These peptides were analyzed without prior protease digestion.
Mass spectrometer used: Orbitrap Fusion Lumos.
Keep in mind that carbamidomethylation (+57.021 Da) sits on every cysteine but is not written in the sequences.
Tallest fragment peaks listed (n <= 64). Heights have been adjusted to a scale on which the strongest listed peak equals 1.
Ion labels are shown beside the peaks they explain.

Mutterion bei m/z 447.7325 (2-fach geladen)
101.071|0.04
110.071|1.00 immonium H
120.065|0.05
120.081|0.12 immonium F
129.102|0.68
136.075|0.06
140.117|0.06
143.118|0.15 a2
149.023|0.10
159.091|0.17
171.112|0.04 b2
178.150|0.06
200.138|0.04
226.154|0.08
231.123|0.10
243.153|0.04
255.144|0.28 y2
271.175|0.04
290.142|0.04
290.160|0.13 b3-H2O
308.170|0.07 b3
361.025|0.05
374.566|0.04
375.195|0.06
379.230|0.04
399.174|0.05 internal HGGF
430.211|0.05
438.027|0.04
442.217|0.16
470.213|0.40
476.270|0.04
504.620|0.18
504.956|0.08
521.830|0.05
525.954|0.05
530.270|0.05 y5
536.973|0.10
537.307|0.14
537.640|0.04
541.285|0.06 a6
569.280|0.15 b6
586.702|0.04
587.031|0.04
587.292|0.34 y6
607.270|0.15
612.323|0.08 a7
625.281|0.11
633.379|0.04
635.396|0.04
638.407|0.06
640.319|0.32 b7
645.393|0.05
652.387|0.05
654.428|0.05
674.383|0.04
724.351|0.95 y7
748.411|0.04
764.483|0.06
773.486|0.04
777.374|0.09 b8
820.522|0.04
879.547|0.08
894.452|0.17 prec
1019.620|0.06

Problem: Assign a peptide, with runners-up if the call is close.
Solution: GLHGGFAHV 99%